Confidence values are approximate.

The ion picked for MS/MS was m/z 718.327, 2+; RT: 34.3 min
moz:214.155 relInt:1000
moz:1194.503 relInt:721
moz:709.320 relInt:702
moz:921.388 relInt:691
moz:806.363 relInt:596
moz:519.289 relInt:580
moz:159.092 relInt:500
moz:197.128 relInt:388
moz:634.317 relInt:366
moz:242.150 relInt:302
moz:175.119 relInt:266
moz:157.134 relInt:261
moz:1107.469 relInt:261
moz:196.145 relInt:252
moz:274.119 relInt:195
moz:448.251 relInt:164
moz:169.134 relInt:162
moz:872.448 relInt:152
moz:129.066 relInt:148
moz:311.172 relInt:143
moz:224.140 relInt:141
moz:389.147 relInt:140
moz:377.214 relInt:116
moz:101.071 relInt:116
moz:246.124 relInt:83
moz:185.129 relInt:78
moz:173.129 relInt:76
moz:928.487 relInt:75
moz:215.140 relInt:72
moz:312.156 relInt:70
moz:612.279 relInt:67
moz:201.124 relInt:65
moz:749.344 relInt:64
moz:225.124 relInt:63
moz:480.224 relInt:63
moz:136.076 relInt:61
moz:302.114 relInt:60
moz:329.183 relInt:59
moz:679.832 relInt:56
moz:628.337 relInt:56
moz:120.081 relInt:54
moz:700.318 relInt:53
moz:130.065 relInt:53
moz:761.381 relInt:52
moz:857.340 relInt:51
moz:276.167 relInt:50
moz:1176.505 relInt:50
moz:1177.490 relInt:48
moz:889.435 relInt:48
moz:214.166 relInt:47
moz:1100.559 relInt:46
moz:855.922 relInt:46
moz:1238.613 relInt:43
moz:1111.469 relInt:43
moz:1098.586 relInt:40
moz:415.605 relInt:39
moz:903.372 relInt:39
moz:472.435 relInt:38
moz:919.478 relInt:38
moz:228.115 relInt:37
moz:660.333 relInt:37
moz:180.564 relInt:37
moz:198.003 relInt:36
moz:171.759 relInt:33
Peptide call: QISWDGDN[Deamidated]AATTR
Estimated confidence: 0.99
Runners-up: nothing close
Molecular formula: C59H90N18O24 | Share of listed intensity explained: 73% | Bonds covered: 11 of 12 | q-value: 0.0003 | Organism: Synechocystis sp. | Neutral mass: 1434.639 Da
Peak annotations: 101.071 is a1 | 159.092 is Imm-W | 173.129 is IS-CO internal | 175.119 is y1 | 201.124 is IS internal | 214.155 is a2 | 224.140 is b2-H2O | 225.124 is b2-NH3 | 242.150 is b2 | 246.124 is SW-CO internal | 274.119 is SW internal | 276.167 is y2 | 302.114 is WD internal | 311.172 is b3-H2O | 312.156 is b3-NH3 | 329.183 is b3 | 377.214 is y3 | 389.147 is SWD internal | 448.251 is y4 | 519.289 is y5 | 612.279 is b5-H2O | 634.317 is y6 | 709.320 is parent-H2O(2+) | 749.344 is y7 | 806.363 is y8 | 903.372 is y9-H2O | 921.388 is y9 | 1107.469 is y10 | 1194.503 is y11

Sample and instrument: The sample derives from Synechocystis sp. PCC 6803 substr. GT-I. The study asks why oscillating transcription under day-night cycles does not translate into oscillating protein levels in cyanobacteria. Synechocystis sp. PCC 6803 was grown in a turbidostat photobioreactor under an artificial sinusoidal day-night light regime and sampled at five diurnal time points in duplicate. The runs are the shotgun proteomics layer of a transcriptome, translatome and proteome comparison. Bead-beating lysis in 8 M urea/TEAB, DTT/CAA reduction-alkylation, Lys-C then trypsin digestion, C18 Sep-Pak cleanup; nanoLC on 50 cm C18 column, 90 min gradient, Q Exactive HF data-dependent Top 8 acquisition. Sample conditions: strain: PCC 6803 substrain GT-I; material: cells; medium: BG-11; setting: turbidostat photobioreactor, artificial day-night light regime, 7% CO2. Proteins were subjected to digestion with trypsin. Fragment spectra were generated by HCD and measured on Q Exactive HF.